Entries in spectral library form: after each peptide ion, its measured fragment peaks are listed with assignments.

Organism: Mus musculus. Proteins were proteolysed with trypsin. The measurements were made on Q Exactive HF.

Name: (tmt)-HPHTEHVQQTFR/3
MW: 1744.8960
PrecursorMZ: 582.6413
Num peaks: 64
110.072 100 immonium H
112.087 6 immonium R-NH3
116.071 4
120.081 12 immonium F
158.093 8 y_1-NH3
166.062 7
173.150 7
175.119 26 y_1
176.160 9
188.160 4
207.124 21 int PH-CO
209.140 14 int HV-CO
221.104 12 int HT-H2O
221.128 5
228.135 5 int VQ
230.171 54 whole tag
235.119 33 int PH
237.135 7 int HV
239.114 9 int HT
240.098 4
249.099 6 int EH-H2O
257.125 5 int QQ
267.109 7 int EH
287.177 37
301.174 10 b_3^2
305.161 9 y_2-NH3
318.156 4
322.187 4 y_2
328.696 4
339.234 22 a_1
340.162 4
342.693 14 b_4-H2O^2
347.183 4
350.146 4 int HTE-H2O
351.698 5 b_4^2
366.226 5
367.230 77 b_1
368.157 8 int HTE
393.216 5
407.214 5 b_5-H2O^2
416.220 8 b_5^2
423.235 5 y_3
458.244 5 y_7^2
461.748 5
465.210 4 int PHTE
470.752 10
475.743 5 b_6-H2O^2
484.749 11 b_6^2
520.287 4
534.271 5 y_4-NH3
551.294 11 y_4
573.348 4 a_3
601.345 9 b_3
632.814 4 y_10-H2O^2
644.317 4
661.341 7 y_5-H2O
662.327 8 y_5-NH3
679.353 32 y_5
702.390 4 b_4
778.422 31 y_6
831.433 12 b_5
915.481 19 y_7
1044.524 11 y_8
1145.573 11 y_9
Estimated confidence: secure

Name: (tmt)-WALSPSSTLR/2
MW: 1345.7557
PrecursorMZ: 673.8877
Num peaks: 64
110.072 5
115.087 3
116.071 5
124.087 4
136.076 7
156.114 5
157.098 3 int SP-CO
158.093 7 y_1-NH3
159.092 4 immonium W
173.150 8
175.119 31 y_1
175.157 3
176.160 5
185.092 8 int SP
186.153 9
187.144 4 int TL-CO
188.160 10
215.045 3
215.140 3 int TL
230.171 100 whole tag
236.103 4
254.114 7 int SPS-H2O
258.124 3
271.177 5 y_2-NH3
272.125 3 int SPS
284.160 3
288.203 4 y_2
301.244 6
329.238 6
337.150 3
343.255 3
355.162 4
372.224 3 y_3-NH3
373.172 4 int PSST
376.276 11
388.255 12 a_1
389.252 2 y_3
414.292 3
416.250 20 b_1
433.298 4
447.316 3
459.293 4 a_2
487.288 22 b_2
572.373 3 a_3
600.375 22 b_3
643.344 9 y_6-NH3
659.409 3 a_4
660.369 10 y_6
669.395 8 b_4-H2O
687.404 27 b_4
747.400 7 y_7
860.482 7 y_8
871.487 5 b_6
913.509 2 y_9-H2O
931.522 18 y_9
940.508 3 b_7-H2O
958.523 3 b_7
1117.597 7
1171.619 5
1173.627 3
1174.635 3
1188.635 6
1189.638 21
1191.651 16
Estimated confidence: secure

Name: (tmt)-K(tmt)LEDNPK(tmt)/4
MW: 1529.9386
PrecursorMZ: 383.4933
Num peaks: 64
102.056 4 immonium E
110.072 6
120.081 23
136.076 3
141.066 2
150.055 3
157.126 3
167.045 3
171.077 3
173.150 3
175.119 4
176.160 4
185.056 2
186.153 3
188.160 5
229.166 3
230.171 67 whole tag
233.165 2
237.168 30 y_2^2
242.160 3
247.197 4
248.181 4
274.187 3
277.163 26
280.221 23
294.218 33 b_1^2
313.244 4
331.255 4
336.262 2
336.762 30
350.261 2
350.760 28 b_2^2
359.250 3 y_1-NH3
375.273 4
376.276 100 y_1
386.260 4
401.284 19
414.781 3
415.282 28 b_3^2
423.796 4
427.797 5
429.303 5
430.302 6
432.313 3
433.311 4
436.803 18
463.790 11 b_4-H2O^2
472.296 9
472.795 66 b_4^2
473.329 45 y_2
481.308 11
485.311 2
505.319 5
507.306 8
515.819 4
521.304 8 b_5-NH3^2
529.817 9 b_5^2
671.433 2
672.430 4
674.439 3
786.459 7
787.456 9
789.468 7
804.481 2
Estimated confidence: secure

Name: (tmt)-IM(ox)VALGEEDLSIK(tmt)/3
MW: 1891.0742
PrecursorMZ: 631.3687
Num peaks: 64
102.056 21 immonium E
110.072 4
120.081 8
141.066 5
159.077 10 int GE-CO
170.045 3
171.113 4 int VA
173.129 7 int LS-CO
175.119 3
183.113 4 int LS-H2O
187.072 20 int GE
201.124 11 int LS
213.088 4
227.067 6 int ED-H2O
230.171 42 whole tag
241.082 12 int EE-H2O
245.077 6 int ED
245.648 6
259.093 6 int EE
315.260 11 a_1
316.114 4 int GEE
330.701 7
343.255 18 b_1
345.198 5
356.108 4
375.275 5
376.276 100 y_1
413.130 4
426.292 10 b_2-CH4SO
431.142 4 int GEED
480.315 3
487.307 4
489.360 41 y_2
490.291 26 b_2
497.367 4
507.317 8
515.303 15
525.361 13 b_3-CH4SO
561.364 10 a_3
568.403 3
576.393 65 y_3
589.359 35 b_3
596.398 29 b_4-CH4SO
600.392 4
628.387 12
636.359 5
659.396 3
660.397 53 b_4
689.477 13 y_4
692.383 4
709.482 16 b_5-CH4SO
745.483 4 a_5
756.446 6
765.403 4
766.505 10 b_6-CH4SO
773.481 23 b_5
804.504 6 y_5
830.501 14 b_6
885.488 5
895.548 8 b_7-CH4SO
959.545 8 b_7
1014.536 4
1139.618 13 b_9-CH4SO
1203.611 9 b_9
Estimated confidence: secure

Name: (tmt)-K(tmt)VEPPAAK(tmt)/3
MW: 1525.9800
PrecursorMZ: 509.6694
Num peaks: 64
112.088 3
115.087 2
141.102 4
169.097 4
173.150 6
175.157 3
176.160 6
186.153 6
188.160 6
214.515 3
219.147 3
229.166 5
230.171 100 whole tag
247.197 6
248.181 3
260.205 3
279.720 3
280.221 18
294.218 13 b_1^2
301.244 2
308.206 4 y_4^2
329.755 16
343.261 4
343.752 6 b_2^2
365.239 8
376.276 21 y_1
393.234 10
394.276 16
408.274 19 b_3^2
411.245 16
426.275 2
429.303 5 y_2-H2O
430.305 6
432.313 4
433.302 5
440.272 8
447.314 11 y_2
456.801 7 b_4^2
477.325 5
484.303 4
496.814 3 b_5-NH3^2
518.352 10 y_3
529.371 3
544.368 3
555.332 3
559.435 4 a_1
580.866 5
587.430 12 b_1
591.368 4
594.862 12
615.404 21 y_4
641.418 3
658.413 3
660.425 3
661.422 4
662.408 3
685.437 3
685.940 3
686.500 3 b_2
712.457 19 y_5
787.546 4 a_3
815.540 7 b_3
830.499 3
864.001 3
Estimated confidence: secure